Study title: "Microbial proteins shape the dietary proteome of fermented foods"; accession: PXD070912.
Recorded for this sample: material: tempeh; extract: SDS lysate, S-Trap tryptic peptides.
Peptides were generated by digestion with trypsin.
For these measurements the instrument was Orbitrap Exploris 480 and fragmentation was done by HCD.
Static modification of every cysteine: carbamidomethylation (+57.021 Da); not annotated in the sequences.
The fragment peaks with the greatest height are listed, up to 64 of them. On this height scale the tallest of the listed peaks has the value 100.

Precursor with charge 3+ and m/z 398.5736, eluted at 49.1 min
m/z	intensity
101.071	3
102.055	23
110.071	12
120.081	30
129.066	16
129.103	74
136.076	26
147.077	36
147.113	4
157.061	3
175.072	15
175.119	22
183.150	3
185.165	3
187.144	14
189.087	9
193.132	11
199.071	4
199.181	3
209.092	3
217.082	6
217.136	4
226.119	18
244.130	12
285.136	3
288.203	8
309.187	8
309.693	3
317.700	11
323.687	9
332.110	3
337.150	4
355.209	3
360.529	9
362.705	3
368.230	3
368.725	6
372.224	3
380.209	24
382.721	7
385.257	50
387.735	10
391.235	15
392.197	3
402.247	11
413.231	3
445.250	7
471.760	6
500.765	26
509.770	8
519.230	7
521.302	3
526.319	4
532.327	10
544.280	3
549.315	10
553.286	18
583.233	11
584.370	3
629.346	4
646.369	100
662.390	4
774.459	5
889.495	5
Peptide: KKELYFPLR, high
Monoisotopic mass: 1192.6968 Da; Cleavages seen: 5 of 8; Measured neutral mass: 1192.699 Da
Peaks accounted for: b_2^2+ (129.103) | y_3 (385.257) | imm F (120.081) | imm Y (136.076) | imm E (102.055) | y_1 (175.119) | y_3^2+ (193.132) | y_4 (532.327) | y_2 (288.203) | b_7-NH3^2+ (445.250) | b_5 (662.390) | b_3-H2O (368.230)